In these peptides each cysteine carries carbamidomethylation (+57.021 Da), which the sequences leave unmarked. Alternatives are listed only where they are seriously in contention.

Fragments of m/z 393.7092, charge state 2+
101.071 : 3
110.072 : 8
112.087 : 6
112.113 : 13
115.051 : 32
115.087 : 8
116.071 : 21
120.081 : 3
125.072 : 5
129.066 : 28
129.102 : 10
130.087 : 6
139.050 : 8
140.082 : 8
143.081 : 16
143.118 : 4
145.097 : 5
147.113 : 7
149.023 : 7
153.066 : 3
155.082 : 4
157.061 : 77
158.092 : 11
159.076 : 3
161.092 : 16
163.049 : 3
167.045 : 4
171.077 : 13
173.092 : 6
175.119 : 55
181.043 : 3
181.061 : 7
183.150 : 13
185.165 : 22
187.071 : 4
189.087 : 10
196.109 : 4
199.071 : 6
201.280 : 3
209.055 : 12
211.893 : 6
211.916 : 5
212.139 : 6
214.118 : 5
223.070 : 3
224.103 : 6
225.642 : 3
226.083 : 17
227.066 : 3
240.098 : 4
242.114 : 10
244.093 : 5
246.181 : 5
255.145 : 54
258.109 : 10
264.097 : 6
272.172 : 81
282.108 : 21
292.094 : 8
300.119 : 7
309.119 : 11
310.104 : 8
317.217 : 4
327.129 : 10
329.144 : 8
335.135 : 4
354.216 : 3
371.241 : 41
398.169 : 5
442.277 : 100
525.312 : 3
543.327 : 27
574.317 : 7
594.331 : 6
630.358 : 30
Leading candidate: [Acetyl]-NSTAVPR (0.99)
Theoretical neutral mass: 785.4032 Da | Share of listed intensity explained: 60% | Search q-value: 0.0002 | Observed mass: 785.404 Da | Residues the ladder does not order: none
Marked peaks: 112.087 (imm(R-NH3)) | 129.066 (a1) | 145.097 (internal-TA-CO) | 155.082 (internal-TA-H2O) | 157.061 (b1) | 158.092 (y1-NH3) | 161.092 (internal-ST-CO) | 171.077 (internal-ST-H2O) | 173.092 (internal-TA) | 175.119 (y1) | 189.087 (internal-ST) | 226.083 (b2-H2O) | 227.066 (b2-NH3) | 244.093 (b2) | 255.145 (y2-NH3) | 272.172 (y2) | 327.129 (b3-H2O) | 354.216 (y3-NH3) | 371.241 (y3) | 398.169 (b4-H2O) | 442.277 (y4) | 525.312 (y5-H2O) | 543.327 (y5) | 630.358 (y6)

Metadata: Taxon: Cupriavidus necator H16. Experimental condition: strain: Re2058/pCB113 (derived from H16); material: promoter pull-down eluate from crude protein extract; medium: mineral salts medium with canola oil and urea; treatment: promoter DNA pull-down. Cleaved with trypsin. The instrument was Q Exactive HF. These are deconvoluted peaks, so an ion of higher charge, the precursor included, can appear at its 1+ m/z.